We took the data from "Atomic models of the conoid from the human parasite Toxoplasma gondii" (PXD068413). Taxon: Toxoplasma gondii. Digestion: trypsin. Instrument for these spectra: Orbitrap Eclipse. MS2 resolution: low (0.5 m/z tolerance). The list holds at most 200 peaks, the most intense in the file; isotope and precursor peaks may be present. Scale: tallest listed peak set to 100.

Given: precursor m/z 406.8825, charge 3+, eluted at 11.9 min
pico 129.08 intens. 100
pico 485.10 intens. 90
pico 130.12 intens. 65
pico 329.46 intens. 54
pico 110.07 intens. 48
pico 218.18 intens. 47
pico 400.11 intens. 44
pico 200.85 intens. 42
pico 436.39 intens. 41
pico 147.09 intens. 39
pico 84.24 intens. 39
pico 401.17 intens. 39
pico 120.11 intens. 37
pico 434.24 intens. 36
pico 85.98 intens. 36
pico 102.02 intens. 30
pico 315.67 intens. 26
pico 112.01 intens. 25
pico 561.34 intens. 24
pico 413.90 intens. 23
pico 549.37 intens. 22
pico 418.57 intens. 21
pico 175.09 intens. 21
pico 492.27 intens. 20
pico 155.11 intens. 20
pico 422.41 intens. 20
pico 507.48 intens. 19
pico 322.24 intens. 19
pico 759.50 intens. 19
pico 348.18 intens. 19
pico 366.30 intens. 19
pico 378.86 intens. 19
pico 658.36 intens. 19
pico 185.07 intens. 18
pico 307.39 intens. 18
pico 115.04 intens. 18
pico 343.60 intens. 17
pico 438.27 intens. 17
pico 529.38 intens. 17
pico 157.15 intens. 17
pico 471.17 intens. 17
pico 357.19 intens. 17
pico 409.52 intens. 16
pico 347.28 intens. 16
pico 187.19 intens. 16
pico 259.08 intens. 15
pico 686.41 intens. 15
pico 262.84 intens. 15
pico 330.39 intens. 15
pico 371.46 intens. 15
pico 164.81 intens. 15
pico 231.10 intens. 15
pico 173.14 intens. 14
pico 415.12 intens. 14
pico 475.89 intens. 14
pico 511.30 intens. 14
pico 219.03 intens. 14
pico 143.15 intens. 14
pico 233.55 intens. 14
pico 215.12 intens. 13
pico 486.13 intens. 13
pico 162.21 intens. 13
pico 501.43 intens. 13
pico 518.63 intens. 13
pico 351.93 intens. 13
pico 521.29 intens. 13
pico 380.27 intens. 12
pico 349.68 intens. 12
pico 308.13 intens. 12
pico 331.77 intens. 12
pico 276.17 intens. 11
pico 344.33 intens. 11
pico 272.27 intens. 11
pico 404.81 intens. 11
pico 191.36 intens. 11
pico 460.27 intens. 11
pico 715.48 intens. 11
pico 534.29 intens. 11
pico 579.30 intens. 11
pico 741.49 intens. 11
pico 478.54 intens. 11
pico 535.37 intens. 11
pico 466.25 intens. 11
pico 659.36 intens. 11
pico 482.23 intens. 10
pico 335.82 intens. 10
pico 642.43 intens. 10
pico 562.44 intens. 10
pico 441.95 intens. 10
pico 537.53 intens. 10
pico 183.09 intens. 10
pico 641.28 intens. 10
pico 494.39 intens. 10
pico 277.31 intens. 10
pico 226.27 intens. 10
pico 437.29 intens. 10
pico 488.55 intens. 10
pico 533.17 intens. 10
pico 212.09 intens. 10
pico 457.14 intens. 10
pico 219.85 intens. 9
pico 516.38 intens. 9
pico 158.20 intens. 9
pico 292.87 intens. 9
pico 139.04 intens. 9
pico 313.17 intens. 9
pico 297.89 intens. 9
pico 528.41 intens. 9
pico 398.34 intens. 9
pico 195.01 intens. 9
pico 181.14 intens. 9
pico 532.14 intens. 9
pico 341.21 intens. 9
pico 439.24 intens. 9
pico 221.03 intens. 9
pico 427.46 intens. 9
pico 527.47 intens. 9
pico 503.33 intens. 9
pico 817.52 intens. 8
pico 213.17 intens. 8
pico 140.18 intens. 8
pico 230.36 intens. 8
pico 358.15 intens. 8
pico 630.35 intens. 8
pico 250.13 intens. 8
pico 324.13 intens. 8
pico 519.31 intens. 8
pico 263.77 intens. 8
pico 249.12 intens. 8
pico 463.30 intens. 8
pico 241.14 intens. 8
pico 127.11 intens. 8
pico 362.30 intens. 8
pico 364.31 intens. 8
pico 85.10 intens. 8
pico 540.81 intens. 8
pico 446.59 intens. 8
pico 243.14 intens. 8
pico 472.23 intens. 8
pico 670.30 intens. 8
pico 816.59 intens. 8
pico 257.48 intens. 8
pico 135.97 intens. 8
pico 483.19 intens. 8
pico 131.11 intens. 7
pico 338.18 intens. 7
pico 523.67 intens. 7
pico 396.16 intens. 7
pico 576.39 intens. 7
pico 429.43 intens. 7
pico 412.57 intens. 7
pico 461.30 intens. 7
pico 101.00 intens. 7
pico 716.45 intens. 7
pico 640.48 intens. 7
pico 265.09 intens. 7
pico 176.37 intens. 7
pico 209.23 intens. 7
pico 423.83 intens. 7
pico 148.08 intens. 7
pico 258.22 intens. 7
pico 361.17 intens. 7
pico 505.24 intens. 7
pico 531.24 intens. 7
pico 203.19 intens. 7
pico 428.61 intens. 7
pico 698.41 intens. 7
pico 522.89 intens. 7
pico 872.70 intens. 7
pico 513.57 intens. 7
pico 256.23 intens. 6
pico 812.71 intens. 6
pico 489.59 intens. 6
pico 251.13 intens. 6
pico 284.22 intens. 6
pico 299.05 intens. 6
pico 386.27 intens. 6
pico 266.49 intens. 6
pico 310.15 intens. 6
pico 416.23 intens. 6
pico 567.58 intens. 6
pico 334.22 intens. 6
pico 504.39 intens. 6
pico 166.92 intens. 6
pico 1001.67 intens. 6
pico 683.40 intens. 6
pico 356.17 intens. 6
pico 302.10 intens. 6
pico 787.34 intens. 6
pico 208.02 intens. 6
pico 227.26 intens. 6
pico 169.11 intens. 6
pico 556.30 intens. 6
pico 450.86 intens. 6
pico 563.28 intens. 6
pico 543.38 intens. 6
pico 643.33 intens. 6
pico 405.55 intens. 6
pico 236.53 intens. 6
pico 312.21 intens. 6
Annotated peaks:
147.09: y_1+ +K
218.18: y_2+ +A
347.28: y_3+ +E
460.27: y_4+ +L
561.34: y_5+ +T
400.11: b_3+ +RKD
200.85: b_3++
529.38: b_4+ +E
658.36: b_5+ +E
329.46: b_5++
759.50: b_6+ +T
380.27: b_6++
501.43: b_8++ +LE
129.08: a_1+ or y_1-H2O+
85.98: Imm-L/I
562.44: y_5+ isotope
659.36: b_5+ isotope
Putative peptide: RKDEETLEAK (99%)
Modifications: none | Elemental formula: C50H87N15O20 | Precursor mass error: +0.4 ppm | Matched intensity: 19% | Neutral mass: 1217.626 Da | Order taken from the database: R1-D3